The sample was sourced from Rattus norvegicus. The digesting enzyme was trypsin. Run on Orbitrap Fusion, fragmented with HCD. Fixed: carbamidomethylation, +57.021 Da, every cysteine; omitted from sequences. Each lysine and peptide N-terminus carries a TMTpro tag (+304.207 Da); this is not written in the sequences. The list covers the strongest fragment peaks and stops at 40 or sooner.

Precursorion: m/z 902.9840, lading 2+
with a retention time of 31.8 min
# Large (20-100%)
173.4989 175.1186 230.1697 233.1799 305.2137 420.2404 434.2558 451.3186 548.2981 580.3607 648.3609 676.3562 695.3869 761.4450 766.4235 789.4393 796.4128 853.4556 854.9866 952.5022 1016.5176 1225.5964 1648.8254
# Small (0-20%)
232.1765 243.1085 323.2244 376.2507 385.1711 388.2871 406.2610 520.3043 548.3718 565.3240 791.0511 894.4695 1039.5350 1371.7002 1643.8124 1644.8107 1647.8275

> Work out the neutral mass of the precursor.
First m/z − 1.00728, then × 2: 1803.953 Da.

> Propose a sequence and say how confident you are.
1) ENQIYSADEK - 99%

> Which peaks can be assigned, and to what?
* 451.3186 = y1
* 580.3607 = y2
* 695.3869 = y3
* 766.4235 = y4
* 853.4556 = y5
* 1016.5176 = y6
* 1371.7002 = y9
* 434.2558 = b1
* 548.2981 = b2
* 676.3562 = b3
* 789.4393 = b4
* 952.5022 = b5
* 1039.5350 = b6
* 1225.5964 = b8
* 406.2610 = a1
* 520.3043 = a2
* 648.3609 = a3
* 761.4450 = a4
* 894.4695 = precursor-NH3(2+)
* 243.1085 = internal-NQ
* 305.2137 = tag ion